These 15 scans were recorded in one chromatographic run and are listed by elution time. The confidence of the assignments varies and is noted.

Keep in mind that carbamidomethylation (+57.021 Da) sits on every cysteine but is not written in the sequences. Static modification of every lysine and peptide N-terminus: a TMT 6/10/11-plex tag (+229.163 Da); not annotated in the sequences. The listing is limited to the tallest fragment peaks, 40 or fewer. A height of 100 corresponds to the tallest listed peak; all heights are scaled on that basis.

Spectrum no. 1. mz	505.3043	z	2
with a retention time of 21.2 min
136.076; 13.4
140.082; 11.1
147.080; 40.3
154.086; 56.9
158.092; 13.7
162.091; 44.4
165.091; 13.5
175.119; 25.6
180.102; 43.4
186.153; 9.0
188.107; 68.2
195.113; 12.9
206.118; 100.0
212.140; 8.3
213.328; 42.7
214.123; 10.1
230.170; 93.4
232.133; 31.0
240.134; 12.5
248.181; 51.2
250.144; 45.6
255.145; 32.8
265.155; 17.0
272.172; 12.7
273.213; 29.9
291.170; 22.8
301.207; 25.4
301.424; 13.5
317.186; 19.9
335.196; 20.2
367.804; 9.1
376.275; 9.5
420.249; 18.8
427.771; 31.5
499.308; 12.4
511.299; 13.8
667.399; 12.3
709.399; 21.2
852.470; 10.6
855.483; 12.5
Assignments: 175.12 is y(1) +R | 272.17 is y(2) +P | 511.30 is y(5) +PAA | 709.40 is y(7) +PT | 301.21 is b(1) +A | 499.31 is b(3) +PT | 667.40 is b(5) +PA | 158.09 is y(1)-NH3 | 255.15 is y(2)-NH3 | 273.21 is a(1) | 230.17 is whole tag
Proposed peptide: APTPAAPR
Conf.: very strong, 99%
Runners-up: none in contention
Precursor mass error: +2.1 ppm
From protein: Microtubule cross-linking factor 1 (Mtcl1, Q3UHU5)
Residues whose order the peaks leave open: P2-T3, P4-A5

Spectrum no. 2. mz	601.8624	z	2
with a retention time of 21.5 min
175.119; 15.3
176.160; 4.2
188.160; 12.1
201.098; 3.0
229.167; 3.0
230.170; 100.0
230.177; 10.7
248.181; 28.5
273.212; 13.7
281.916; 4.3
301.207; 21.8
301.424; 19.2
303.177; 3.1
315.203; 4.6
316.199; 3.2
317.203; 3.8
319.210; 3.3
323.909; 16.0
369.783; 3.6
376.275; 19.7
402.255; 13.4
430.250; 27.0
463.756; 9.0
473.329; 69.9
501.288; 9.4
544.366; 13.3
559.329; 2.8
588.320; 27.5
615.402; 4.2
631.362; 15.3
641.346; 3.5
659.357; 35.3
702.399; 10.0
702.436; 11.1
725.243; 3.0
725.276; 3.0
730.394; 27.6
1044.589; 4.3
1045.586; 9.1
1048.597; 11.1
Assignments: 376.28 is y(1) +K | 473.33 is y(2) +P | 544.37 is y(3) +A | 316.20 is y(4) 2+ +S | 702.44 is y(5) +A | 301.21 is b(1) +A | 430.25 is b(2) +E | 501.29 is b(3) +A | 659.36 is b(5) +AS | 730.39 is b(6) +A | 641.35 is b(5)-H2O | 273.21 is a(1) | 402.26 is a(2) | 631.36 is a(5) | 702.40 is a(6) | 230.17 is whole tag
Proposed peptide: AEAASAPK
Conf.: moderate, 65%
Runners-up: AEAAASPK - very weak, 5%

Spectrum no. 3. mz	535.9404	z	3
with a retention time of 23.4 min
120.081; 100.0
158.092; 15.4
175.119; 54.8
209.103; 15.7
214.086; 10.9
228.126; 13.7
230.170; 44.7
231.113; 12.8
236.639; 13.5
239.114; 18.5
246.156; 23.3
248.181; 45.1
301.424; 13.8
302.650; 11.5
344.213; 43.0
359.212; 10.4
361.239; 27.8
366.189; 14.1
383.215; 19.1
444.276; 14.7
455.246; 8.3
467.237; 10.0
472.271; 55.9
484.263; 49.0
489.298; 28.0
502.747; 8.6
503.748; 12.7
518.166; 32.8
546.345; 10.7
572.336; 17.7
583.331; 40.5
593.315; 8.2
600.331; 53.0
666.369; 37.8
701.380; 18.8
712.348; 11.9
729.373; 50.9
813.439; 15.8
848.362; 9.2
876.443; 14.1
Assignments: 175.12 is y(1) +R | 246.16 is y(2) +A | 383.22 is y(3) +H | 484.26 is y(4) +T | 583.33 is y(5) +V | 503.75 is y(8) 2+ +EFM[Oxidation] | 344.21 is b(1) +N | 472.27 is b(2) +Q | 600.33 is b(3) +Q | 729.37 is b(4) +E | 876.44 is b(5) +F | 158.09 is y(1)-NH3 | 366.19 is y(3)-NH3 | 467.24 is y(4)-NH3 | 666.37 is y(6)-CH4SO | 813.44 is y(7)-CH4SO | 455.25 is b(2)-NH3 | 712.35 is b(4)-NH3 | 444.28 is a(2) | 572.34 is a(3) | 701.38 is a(4) | 209.10 is int HA | 239.11 is int TH | 120.08 is imm. F | 230.17 is whole tag
Proposed peptide: NQQEFM[Oxidation]VTHAR
Conf.: very strong, 99%
Runners-up: none in contention
Precursor mass error: +3.8 ppm
From protein: Plasminogen receptor (KT) (Plgrkt, Q9D3P8)
Residues whose order the peaks leave open: none

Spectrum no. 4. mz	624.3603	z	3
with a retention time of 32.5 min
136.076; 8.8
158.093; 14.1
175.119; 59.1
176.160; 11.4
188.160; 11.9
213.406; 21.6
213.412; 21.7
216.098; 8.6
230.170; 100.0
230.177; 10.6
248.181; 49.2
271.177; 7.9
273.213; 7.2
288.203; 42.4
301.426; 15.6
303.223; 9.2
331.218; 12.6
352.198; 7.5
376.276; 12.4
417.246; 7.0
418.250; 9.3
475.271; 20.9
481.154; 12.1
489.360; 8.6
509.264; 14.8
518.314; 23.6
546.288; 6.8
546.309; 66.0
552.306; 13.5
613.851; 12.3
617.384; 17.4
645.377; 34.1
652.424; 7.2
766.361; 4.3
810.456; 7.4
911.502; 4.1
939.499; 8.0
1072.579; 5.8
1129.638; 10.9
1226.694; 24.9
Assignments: 175.12 is y(1) +R | 288.20 is y(2) +L | 417.25 is y(3) +E | 546.29 is y(4) +E | 1129.64 is y(7) +PKE | 1226.69 is y(8) +P | 613.85 is y(8) 2+ | 331.22 is b(1) +T | 418.25 is b(2) +S | 475.27 is b(3) +G | 546.31 is b(4) +A | 645.38 is b(5) +V | 158.09 is y(1)-NH3 | 271.18 is y(2)-NH3 | 303.22 is a(1) | 518.31 is a(4) | 617.38 is a(5) | 216.10 is int SGA | 810.46 is int PPKEE | 939.50 is int PPKEEE | 230.17 is whole tag
Proposed peptide: TSGAVPPKEEELR
Conf.: very strong, 99%
Runners-up: none in contention
Precursor mass error: +1.3 ppm
From protein: Anaphase-promoting complex subunit 2 (Anapc2, Q8BZQ7)
Residues whose order the peaks leave open: P7-E9

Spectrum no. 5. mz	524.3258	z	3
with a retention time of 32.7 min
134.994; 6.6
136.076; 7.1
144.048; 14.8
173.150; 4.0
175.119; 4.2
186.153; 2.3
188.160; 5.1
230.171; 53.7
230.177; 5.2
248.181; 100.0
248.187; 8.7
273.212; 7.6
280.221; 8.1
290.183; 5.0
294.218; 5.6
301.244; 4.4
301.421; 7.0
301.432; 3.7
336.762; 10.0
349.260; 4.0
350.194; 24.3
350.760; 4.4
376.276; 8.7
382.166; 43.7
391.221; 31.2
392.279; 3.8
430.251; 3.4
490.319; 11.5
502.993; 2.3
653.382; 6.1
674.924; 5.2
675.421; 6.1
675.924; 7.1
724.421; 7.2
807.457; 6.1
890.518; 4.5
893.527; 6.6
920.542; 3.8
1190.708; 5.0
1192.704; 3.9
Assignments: 376.28 is y(1) +K | 490.32 is y(3) +GG | 653.38 is y(4) +Y | 724.42 is y(5) +A | 294.22 is b(1) 2+ +K | 350.76 is b(2) 2+ +L | 807.46 is y(6)-CH4SO | 920.54 is y(7)-CH4SO | 502.99 is precursor-CH4SO 3+ | 136.08 is imm. Y | 230.17 is whole tag
Proposed peptide: KLM[Oxidation]AYGGK
Conf.: strong, 90%
Runners-up: none in contention
Precursor mass error: +2.2 ppm
From protein: Laminin subunit alpha-2 (Lama2, Q60675)
Residues whose order the peaks leave open: none

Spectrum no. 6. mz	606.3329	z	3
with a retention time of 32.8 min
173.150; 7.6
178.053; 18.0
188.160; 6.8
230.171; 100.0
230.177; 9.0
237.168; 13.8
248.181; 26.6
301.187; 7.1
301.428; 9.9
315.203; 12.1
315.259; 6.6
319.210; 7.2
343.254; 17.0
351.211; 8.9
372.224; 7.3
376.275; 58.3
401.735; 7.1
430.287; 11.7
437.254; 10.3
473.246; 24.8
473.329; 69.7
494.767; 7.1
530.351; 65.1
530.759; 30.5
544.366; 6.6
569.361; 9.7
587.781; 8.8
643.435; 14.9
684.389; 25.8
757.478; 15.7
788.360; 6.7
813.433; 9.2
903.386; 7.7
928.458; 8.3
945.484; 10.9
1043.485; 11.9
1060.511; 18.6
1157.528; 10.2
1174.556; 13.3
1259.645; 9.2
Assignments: 376.28 is y(1) +K | 473.33 is y(2) +P | 237.17 is y(2) 2+ | 530.35 is y(3) +G | 643.44 is y(4) +L | 757.48 is y(5) +N | 343.25 is b(1) +L | 430.29 is b(2) +S | 351.21 is b(4) 2+ +RD | 945.48 is b(6) +ED | 473.25 is b(6) 2+ | 1060.51 is b(7) +D | 530.76 is b(7) 2+ | 1174.56 is b(8) +N | 587.78 is b(8) 2+ | 569.36 is b(3)-NH3 | 684.39 is b(4)-NH3 | 813.43 is b(5)-NH3 | 928.46 is b(6)-NH3 | 1043.49 is b(7)-NH3 | 1157.53 is b(8)-NH3 | 315.26 is a(1) | 230.17 is whole tag
Proposed peptide: LSRDEDDNLGPK
Conf.: very strong, 99%
Runners-up: none in contention
Precursor mass error: +2.0 ppm
From protein: Fibroblast growth factor receptor substrate 2 (Frs2, Q8C180)
Residues whose order the peaks leave open: R3-D4, E5-D6

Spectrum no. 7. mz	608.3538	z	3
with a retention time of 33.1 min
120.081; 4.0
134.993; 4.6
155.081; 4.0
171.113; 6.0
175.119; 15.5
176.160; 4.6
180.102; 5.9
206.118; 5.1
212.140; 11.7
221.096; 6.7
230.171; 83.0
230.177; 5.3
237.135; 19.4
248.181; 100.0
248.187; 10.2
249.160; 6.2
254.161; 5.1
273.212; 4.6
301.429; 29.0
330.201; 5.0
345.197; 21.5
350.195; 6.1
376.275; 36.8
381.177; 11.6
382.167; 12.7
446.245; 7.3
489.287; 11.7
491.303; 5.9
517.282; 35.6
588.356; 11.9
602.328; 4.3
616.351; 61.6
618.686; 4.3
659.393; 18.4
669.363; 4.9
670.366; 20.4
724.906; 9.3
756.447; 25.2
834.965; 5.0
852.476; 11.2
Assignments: 376.28 is y(1) +K | 491.30 is y(2) +D | 659.39 is y(4) +PA | 330.20 is y(4) 2+ | 756.45 is y(5) +P | 345.20 is b(1) +D | 446.25 is b(2) +T | 517.28 is b(3) +A | 616.35 is b(4) +V | 852.48 is b(6)-NH3 | 489.29 is a(3) | 588.36 is a(4) | 381.18 is int PPAD | 230.17 is whole tag
Proposed peptide: DTAVPRPTPPADK
Conf.: very strong, 99%
Runners-up: none in contention
Precursor mass error: +2.3 ppm
From protein: Phosphatidylinositol 4,5-bisphosphate 5-phosphatase A (Inpp5j, P59644)
Residues whose order the peaks leave open: P5-T8, P10-A11

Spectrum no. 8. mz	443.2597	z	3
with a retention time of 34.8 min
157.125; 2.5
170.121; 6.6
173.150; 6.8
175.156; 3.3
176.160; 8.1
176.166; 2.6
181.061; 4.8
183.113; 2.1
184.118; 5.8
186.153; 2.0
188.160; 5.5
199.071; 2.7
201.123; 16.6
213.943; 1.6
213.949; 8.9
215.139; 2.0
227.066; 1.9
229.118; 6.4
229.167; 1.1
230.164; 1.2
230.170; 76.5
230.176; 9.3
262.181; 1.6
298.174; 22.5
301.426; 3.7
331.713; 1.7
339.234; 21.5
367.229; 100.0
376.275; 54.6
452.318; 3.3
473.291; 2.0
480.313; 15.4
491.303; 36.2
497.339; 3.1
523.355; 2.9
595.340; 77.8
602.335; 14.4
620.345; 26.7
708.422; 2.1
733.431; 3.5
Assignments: 376.28 is y(1) +K | 491.30 is y(2) +D | 620.35 is y(3) +E | 733.43 is y(4) +I | 367.23 is b(1) +H | 184.12 is b(1) 2+ | 480.31 is b(2) +L | 595.34 is b(3) +D | 298.17 is b(3) 2+ | 708.42 is b(4) +I | 473.29 is y(2)-H2O | 602.34 is y(3)-H2O | 339.23 is a(1) | 452.32 is a(2) | 201.12 is int LD-CO | 229.12 is int LD | 230.17 is whole tag
Proposed peptide: HLDIEDK
Conf.: very strong, 99%
Runners-up: none in contention
Precursor mass error: +1.8 ppm
From protein: Coiled-coil-helix-coiled-coil-helix domain containing 3 (Chchd3, D3Z0L4)
Residues whose order the peaks leave open: none

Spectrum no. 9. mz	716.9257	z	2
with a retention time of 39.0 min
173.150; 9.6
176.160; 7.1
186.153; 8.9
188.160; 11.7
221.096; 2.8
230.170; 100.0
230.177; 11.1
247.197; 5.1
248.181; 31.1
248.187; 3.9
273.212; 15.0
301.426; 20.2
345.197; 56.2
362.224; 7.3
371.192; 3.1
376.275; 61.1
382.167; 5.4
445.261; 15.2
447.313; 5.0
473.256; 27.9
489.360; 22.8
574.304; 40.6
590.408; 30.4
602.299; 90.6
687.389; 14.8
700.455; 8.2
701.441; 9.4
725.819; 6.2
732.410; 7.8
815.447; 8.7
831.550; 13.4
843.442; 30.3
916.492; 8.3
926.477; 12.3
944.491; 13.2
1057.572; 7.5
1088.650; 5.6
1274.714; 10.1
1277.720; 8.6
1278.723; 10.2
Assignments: 376.28 is y(1) +K | 489.36 is y(2) +L | 590.41 is y(3) +T | 831.55 is y(5) +IQ | 1088.65 is y(7) +QE | 345.20 is b(1) +D | 473.26 is b(2) +Q | 602.30 is b(3) +E | 843.44 is b(5) +IQ | 944.49 is b(6) +T | 1057.57 is b(7) +L | 700.46 is y(4)-H2O | 701.44 is y(4)-NH3 | 926.48 is b(6)-H2O | 445.26 is a(2) | 574.30 is a(3) | 815.45 is a(5) | 916.49 is a(6) | 371.19 is int QEI | 230.17 is whole tag
Proposed peptide: DQEIQTLK
Conf.: very strong, 99%
Runners-up: none in contention
Precursor mass error: +2.1 ppm
From protein: Isoform 2 of Homer protein homolog 3 (Homer3, Q99JP6-2)
Residues whose order the peaks leave open: I4-Q5

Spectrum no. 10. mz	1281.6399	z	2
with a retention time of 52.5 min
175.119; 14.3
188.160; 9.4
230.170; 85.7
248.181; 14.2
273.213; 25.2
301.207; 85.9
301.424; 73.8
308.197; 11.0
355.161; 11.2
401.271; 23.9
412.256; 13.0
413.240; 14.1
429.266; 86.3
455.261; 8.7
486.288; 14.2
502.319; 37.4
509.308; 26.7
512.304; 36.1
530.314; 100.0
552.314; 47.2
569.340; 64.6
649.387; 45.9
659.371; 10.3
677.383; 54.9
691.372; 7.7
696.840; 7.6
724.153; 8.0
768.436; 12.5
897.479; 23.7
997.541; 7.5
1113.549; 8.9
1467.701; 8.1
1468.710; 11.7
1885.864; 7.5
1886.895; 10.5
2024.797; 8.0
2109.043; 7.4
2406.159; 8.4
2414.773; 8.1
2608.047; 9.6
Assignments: 175.12 is y(1) +R | 569.34 is y(5) | 768.44 is y(7) +AQ | 897.48 is y(8) +E | 1113.55 is y(10) +SE | 1467.70 is y(13) +PEQ | 301.21 is b(1) +A | 429.27 is b(2) +Q | 530.31 is b(3) +T | 677.38 is b(4) +F | 455.26 is y(4)-NH3 | 552.31 is y(5)-NH3 | 512.30 is b(3)-H2O | 659.37 is b(4)-H2O | 273.21 is a(1) | 401.27 is a(2) | 502.32 is a(3) | 649.39 is a(4) | 308.20 is int PPL | 355.16 is int PEQ | 230.17 is whole tag | 1468.71 is y(13) iso1
Proposed peptide: AQTFPSYAPEQSEEAQPPLSR
Conf.: very strong, 99%
Runners-up: none in contention
Precursor mass error: +2.0 ppm
From protein: Docking protein 6 (Dok6, Q2MHE5)
Residues whose order the peaks leave open: P5-A8, P9-Q11, S12-E13, A15-Q16, P17-S20

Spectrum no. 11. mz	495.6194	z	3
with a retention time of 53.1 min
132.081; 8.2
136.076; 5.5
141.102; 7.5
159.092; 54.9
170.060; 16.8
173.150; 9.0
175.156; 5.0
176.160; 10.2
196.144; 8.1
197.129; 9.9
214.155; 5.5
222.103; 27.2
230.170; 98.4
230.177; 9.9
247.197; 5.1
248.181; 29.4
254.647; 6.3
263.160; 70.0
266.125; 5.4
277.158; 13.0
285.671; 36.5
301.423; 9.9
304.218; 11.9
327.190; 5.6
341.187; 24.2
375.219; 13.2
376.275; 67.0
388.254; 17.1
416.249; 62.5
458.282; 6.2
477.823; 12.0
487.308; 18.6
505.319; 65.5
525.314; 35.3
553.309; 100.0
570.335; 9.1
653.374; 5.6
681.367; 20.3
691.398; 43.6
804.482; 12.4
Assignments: 376.28 is y(1) +K | 505.32 is y(2) +E | 691.40 is y(3) +W | 804.48 is y(4) +L | 416.25 is b(1) +W | 553.31 is b(2) +H | 277.16 is b(2) 2+ | 681.37 is b(3) +Q | 341.19 is b(3) 2+ | 487.31 is y(2)-H2O | 388.25 is a(1) | 525.31 is a(2) | 653.37 is a(3) | 266.13 is int HQ | 159.09 is imm. W | 230.17 is whole tag
Proposed peptide: WHQLWEK
Conf.: very strong, 99%
Runners-up: none in contention
Precursor mass error: +1.5 ppm
From protein: Myotubularin-related protein 13 (Sbf2, E9PXF8)
Residues whose order the peaks leave open: none

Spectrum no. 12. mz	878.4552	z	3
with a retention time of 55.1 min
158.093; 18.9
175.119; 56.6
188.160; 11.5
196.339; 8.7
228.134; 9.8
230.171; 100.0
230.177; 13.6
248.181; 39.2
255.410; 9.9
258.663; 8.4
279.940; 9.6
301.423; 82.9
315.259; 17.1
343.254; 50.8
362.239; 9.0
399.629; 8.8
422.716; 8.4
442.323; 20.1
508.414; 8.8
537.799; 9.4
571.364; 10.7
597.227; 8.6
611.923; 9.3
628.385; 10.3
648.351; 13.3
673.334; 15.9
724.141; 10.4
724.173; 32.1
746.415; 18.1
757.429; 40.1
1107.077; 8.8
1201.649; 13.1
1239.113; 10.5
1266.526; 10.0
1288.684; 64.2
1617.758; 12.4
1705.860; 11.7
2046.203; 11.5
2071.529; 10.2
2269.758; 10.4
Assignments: 175.12 is y(1) +R | 746.42 is y(7) | 1201.65 is y(12) | 1288.68 is y(13) +S | 343.25 is b(1) +L | 442.32 is b(2) +V | 571.36 is b(3) +E | 628.39 is b(4) +G | 757.43 is b(5) +E | 673.33 is b(10) 2+ | 158.09 is y(1)-NH3 | 315.26 is a(1) | 228.13 is int VQ | 230.17 is whole tag
Proposed peptide: LVEGEEGRMDSPSATVVSAVQSR
Conf.: strong, 90%
Runners-up: none in contention
Precursor mass error: +4.1 ppm
Residues whose order the peaks leave open: E6-D10, P12-V16, V17-S22

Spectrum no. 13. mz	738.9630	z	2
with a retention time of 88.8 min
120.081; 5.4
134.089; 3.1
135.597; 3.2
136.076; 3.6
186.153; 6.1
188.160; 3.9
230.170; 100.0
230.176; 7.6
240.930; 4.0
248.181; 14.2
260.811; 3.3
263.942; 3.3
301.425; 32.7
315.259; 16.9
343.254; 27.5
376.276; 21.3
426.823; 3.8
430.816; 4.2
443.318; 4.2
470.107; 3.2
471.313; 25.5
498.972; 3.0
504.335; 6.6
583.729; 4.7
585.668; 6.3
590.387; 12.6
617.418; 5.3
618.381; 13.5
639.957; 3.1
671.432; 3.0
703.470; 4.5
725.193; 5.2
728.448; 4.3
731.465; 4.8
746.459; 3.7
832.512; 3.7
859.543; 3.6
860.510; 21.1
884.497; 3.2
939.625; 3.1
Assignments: 376.28 is y(1) +K | 504.34 is y(2) +Q | 617.42 is y(3) +L | 746.46 is y(4) +E | 859.54 is y(5) +L | 343.25 is b(1) +L | 471.31 is b(2) +Q | 618.38 is b(3) +F | 731.47 is b(4) +L | 860.51 is b(5) +E | 728.45 is y(4)-H2O | 315.26 is a(1) | 443.32 is a(2) | 590.39 is a(3) | 703.47 is a(4) | 832.51 is a(5) | 120.08 is imm. F | 230.17 is whole tag
Proposed peptide: LQFLELQK
Conf.: very strong, 99%
Runners-up: none in contention
Precursor mass error: -0.2 ppm
From protein: RAD50-interacting protein 1 (Rint1, Q8BZ36)
Residues whose order the peaks leave open: none

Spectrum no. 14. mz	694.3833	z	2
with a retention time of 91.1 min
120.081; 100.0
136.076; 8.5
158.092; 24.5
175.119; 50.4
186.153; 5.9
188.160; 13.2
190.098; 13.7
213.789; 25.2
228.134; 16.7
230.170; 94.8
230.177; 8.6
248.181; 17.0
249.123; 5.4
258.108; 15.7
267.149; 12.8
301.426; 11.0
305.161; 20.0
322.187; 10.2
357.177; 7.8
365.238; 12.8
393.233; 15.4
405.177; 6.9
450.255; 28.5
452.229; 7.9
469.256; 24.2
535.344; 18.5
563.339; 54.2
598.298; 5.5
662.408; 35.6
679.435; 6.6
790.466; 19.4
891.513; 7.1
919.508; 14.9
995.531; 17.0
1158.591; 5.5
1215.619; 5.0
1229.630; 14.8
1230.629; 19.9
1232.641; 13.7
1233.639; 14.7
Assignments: 175.12 is y(1) +R | 322.19 is y(2) +F | 469.26 is y(3) +F | 598.30 is y(4) +E | 995.53 is y(8) | 393.23 is b(1) +Y | 450.26 is b(2) +G | 563.34 is b(3) +I | 662.41 is b(4) +V | 790.47 is b(5) +Q | 919.51 is b(6) +E | 158.09 is y(1)-NH3 | 305.16 is y(2)-NH3 | 452.23 is y(3)-NH3 | 365.24 is a(1) | 535.34 is a(3) | 891.51 is a(6) | 228.13 is int VQ | 258.11 is int QE | 357.18 is int VQE | 405.18 is int QEF | 120.08 is imm. F | 136.08 is imm. Y | 230.17 is whole tag
Proposed peptide: YGIVQEFFR
Conf.: very strong, 99%
Runners-up: none in contention
Precursor mass error: +1.6 ppm
From protein: Microtubule cross-linking factor 2 (Mtcl2, E1U8D0)
Residues whose order the peaks leave open: none

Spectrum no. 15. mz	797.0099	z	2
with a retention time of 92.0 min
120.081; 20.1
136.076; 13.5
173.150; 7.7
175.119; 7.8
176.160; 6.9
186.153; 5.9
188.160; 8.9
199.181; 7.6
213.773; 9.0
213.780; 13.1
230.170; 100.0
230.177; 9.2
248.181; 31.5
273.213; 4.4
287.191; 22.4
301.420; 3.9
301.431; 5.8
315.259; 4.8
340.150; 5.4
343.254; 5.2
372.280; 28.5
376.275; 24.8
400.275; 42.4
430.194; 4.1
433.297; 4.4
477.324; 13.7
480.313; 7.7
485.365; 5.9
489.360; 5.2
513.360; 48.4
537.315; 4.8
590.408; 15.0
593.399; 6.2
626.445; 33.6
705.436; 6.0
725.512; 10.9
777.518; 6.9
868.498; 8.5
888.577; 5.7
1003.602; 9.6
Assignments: 376.28 is y(1) +K | 477.32 is y(2) +T | 590.41 is y(3) +I | 705.44 is y(4) +D | 868.50 is y(5) +Y | 287.19 is b(1) +G | 400.28 is b(2) +I | 513.36 is b(3) +I | 626.45 is b(4) +L | 725.51 is b(5) +V | 888.58 is b(6) +Y | 1003.60 is b(7) +D | 372.28 is a(2) | 485.37 is a(3) | 136.08 is imm. Y | 230.17 is whole tag
Proposed peptide: GIILVYDITK
Conf.: very strong, 99%
Runners-up: none in contention
Precursor mass error: +6.1 ppm
From protein: Ras-related protein Rab-12 (Rab12, P35283)
Residues whose order the peaks leave open: none

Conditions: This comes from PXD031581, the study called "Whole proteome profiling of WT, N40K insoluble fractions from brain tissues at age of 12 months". Source organism: Mus musculus. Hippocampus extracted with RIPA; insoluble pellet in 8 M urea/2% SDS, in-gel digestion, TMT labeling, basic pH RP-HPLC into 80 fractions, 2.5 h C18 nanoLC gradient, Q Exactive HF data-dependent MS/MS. Protease for the digest: trypsin. Fragment spectra were generated by HCD and measured on Q Exactive HF.